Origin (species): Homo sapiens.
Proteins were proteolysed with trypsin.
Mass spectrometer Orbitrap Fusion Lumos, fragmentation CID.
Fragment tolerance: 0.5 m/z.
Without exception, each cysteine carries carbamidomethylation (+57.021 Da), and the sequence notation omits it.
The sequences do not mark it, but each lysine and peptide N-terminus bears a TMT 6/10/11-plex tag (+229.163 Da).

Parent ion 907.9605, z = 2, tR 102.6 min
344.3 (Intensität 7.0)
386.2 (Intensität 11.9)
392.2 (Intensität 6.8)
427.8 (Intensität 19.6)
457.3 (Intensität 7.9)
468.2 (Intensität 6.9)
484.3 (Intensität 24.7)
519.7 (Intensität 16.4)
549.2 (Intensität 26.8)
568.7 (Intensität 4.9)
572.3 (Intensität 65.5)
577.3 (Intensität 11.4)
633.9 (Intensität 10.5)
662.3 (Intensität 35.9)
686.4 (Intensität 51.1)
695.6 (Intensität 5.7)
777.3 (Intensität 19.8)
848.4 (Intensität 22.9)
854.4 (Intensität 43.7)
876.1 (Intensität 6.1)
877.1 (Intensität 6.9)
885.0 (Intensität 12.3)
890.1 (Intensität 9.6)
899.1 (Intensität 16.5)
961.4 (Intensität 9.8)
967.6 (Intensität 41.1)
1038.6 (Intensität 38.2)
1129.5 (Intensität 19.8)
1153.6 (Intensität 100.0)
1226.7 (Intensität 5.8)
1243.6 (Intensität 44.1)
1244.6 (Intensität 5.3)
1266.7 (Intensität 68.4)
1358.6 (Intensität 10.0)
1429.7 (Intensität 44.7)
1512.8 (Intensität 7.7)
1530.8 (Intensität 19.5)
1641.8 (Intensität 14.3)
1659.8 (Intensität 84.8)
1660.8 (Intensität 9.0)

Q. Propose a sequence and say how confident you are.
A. NIDNPALADIYTEH, 0.99

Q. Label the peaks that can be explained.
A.
b1 344.3
y3 386.2
b2 457.3
y4 549.2
b3 572.3
y5 662.3
b4 686.4
y6 777.3
y7 848.4
b6 854.4
prec-H2O++ 899.1
y8 961.4
b7 967.6
b8 1038.6
y10 1129.5
b9 1153.6
y11-NH3 1226.7
y11 1243.6
y11 iso1 1244.6
b10 1266.7
y12 1358.6
b11 1429.7
b12-H2O 1512.8
b12 1530.8
b13-H2O 1641.8
b13 1659.8
b13 iso1 1660.8

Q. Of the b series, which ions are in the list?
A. b1, b2, b3, b4, b6, b7, b8, b9, b10, b11, b12 and b13.

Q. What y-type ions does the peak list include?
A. y3, y4, y5, y6, y7, y8, y10, y11 and y12.